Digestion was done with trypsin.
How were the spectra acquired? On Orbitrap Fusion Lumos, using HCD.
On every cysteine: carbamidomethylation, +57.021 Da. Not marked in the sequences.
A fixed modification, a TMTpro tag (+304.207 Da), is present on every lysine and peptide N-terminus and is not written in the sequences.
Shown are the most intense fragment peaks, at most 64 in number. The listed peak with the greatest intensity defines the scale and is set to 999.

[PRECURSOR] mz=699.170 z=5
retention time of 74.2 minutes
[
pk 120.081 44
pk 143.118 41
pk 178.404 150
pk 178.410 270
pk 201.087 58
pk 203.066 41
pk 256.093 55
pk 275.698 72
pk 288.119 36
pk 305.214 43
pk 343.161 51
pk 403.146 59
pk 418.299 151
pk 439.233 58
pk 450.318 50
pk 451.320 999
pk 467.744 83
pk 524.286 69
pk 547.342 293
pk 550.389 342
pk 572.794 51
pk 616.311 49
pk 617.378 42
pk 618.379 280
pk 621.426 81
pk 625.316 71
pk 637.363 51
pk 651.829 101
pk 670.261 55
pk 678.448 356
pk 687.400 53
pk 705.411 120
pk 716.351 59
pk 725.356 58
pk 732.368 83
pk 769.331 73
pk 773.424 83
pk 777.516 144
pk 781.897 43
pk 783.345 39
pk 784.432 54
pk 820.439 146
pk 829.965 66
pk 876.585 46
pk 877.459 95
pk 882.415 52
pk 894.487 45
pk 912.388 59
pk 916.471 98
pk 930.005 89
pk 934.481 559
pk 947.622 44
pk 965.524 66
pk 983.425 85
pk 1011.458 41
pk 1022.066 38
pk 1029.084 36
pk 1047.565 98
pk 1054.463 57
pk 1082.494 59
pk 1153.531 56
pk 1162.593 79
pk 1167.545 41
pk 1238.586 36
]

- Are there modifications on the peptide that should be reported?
  Yes, this peptide carries oxidation on M19.

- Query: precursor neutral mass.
  3490.814 Da, which is the difference m/z − 1.00728 multiplied by 5.

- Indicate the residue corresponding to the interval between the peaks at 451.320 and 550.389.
  The difference is 99.069, which corresponds to valine (V), residue mass 99.068.

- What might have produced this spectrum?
  LEASDGGLDSAELAAELGM(+15.99)EHQAVVGAVK (almost certain, 99%)

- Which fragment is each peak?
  {"201.087": "int(EA)", "203.066": "int(SD)", "275.698": "y2^2+", "288.119": "int(EAS)", "305.214": "intact tag", "343.161": "int(DGGL)", "403.146": "int(EASD)", "418.299": "b1", "451.320": "y1", "547.342": "b2", "550.389": "y2", "618.379": "b3", "621.426": "y3", "678.448": "y4", "687.400": "b4-H2O", "705.411": "b4", "773.424": "y12^2+", "777.516": "y5", "820.439": "b5", "829.965": "y13^2+", "876.585": "y6", "877.459": "b6", "894.487": "y14^2+", "916.471": "b7-H2O", "930.005": "y15^2+", "934.481": "b7", "947.622": "y7", "965.524": "y16^2+", "1022.066": "y17^2+", "1047.565": "b8", "1162.593": "b9"}

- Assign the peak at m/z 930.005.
  m/z 930.005 corresponds to y15^2+, i.e. the last 15 residues (AELGMEHQAVVGAVK), charge 2+.